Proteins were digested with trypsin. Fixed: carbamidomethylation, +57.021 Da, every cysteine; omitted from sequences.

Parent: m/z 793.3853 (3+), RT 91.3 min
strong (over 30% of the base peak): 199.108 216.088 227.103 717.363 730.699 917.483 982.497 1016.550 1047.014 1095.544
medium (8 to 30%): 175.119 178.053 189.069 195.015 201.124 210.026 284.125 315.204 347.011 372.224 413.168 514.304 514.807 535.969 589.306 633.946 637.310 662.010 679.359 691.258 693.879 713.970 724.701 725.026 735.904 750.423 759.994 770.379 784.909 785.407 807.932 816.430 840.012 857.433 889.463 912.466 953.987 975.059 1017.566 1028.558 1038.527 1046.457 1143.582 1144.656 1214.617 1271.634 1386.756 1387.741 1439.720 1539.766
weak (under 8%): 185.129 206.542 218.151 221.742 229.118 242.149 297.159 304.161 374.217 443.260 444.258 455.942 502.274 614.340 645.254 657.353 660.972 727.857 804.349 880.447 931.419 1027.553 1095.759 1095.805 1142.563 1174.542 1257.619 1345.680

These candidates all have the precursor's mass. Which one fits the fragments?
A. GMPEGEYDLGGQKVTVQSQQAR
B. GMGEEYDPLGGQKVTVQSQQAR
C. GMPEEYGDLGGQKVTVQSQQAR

Choose A, GMPEGEYDLGGQKVTVQSQQAR.

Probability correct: 99%
Identified fragments:
* 175.119 = y1
* 374.217 = y3
* 502.274 = y4
* 589.306 = y5
* 717.363 = y6
* 816.430 = y7
* 917.483 = y8
* 1016.550 = y9
* 1144.656 = y10
* 1386.756 = y13
* 693.879 = y13²⁺
* 750.423 = y14²⁺
* 807.932 = y15²⁺
* 889.463 = y16²⁺
* 953.987 = y17²⁺
* 982.497 = y18²⁺
* 1047.014 = y19²⁺
* 1095.544 = y20²⁺
* 730.699 = y20³⁺
* 189.069 = b2
* 284.125 = int. PEG
* 413.168 = int. PEGE
* 691.258 = int. PEGEYD